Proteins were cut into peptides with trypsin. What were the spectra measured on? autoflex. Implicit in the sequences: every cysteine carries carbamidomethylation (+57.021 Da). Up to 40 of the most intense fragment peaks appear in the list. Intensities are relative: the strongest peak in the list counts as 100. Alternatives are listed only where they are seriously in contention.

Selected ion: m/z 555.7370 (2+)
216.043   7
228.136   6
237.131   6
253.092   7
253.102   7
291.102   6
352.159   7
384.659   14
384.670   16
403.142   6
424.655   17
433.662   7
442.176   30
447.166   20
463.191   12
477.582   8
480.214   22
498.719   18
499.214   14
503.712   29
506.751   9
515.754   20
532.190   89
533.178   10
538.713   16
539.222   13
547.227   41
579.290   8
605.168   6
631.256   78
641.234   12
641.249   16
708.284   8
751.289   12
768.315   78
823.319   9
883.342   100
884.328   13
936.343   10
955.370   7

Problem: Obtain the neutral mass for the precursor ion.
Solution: Using (m/z − 1.00728) × 2, the mass is 1109.459 Da.

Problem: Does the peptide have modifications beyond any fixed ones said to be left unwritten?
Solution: Yes, as follows: phosphorylation on Y6.

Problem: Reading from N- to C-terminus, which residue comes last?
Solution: Arginine, symbol R.

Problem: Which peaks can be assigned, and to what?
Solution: 228.136 [b2]; 253.092 [int. DH]; 352.159 [int. DHV]; 384.659 [y5 2+]; 403.142 [b6-NH3 2+]; 433.662 [y6-NH3 2+]; 442.176 [y6 2+]; 463.191 [b4-NH3]; 480.214 [b4]; 498.719 [y7 2+]; 506.751 [prec-H3PO4 2+]; 532.190 [y3]; 547.227 [prec-NH3 2+]; 579.290 [b5]; 631.256 [y4]; 751.289 [y5-NH3]; 768.315 [y5]; 883.342 [y6]; 936.343 [b7]

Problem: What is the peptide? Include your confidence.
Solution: NLDHVY(+79.97)NR 99%